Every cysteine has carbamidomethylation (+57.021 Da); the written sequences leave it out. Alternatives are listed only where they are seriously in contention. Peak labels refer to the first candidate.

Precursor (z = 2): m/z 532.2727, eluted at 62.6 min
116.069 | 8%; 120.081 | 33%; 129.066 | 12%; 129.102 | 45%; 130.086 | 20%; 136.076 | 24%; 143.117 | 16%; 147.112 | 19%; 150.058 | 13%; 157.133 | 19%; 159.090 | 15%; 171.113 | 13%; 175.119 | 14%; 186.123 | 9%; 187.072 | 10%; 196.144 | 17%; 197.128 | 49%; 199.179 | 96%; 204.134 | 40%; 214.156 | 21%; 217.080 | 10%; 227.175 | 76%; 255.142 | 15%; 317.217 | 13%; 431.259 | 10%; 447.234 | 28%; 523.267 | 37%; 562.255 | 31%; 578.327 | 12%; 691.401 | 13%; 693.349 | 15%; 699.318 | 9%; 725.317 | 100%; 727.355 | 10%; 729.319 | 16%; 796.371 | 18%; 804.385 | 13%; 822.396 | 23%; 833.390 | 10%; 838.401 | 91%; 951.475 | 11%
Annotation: 147.112 (y1 +K); 204.134 (y2 +G); 317.217 (y3 +I); 431.259 (y4 +N); 578.327 (y5 +F); 693.349 (y6 +D); 822.396 (y7 +E); 129.102 (y1-H2O); 130.086 (y1-NH3); 186.123 (y2-H2O); 804.385 (y7-H2O); 729.319 (b6-H2O); 214.156 (a2); 523.267 (precursor-H2O^2+); 120.081 (immonium F)
Candidates, best first: {"QIEDFNIGK": "near certain, 99%"}
Chemical formula: C47H74N12O16
Calculated monoisotopic mass: 1062.5346 Da
Error: -3.5 ppm
Explained intensity: 31%
Backbone bonds with an ion: 7 of 8
Organism: Cricetulus griseus
Neutral mass: 1062.531 Da

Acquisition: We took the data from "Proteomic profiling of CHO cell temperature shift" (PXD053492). Species sampled: Cricetulus griseus. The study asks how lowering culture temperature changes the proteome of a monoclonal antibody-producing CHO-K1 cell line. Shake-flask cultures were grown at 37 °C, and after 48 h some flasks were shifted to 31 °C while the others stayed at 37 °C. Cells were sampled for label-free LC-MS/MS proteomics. Cleaved with trypsin. Mass spectrometer: Orbitrap Eclipse. Fragmentation method: HCD.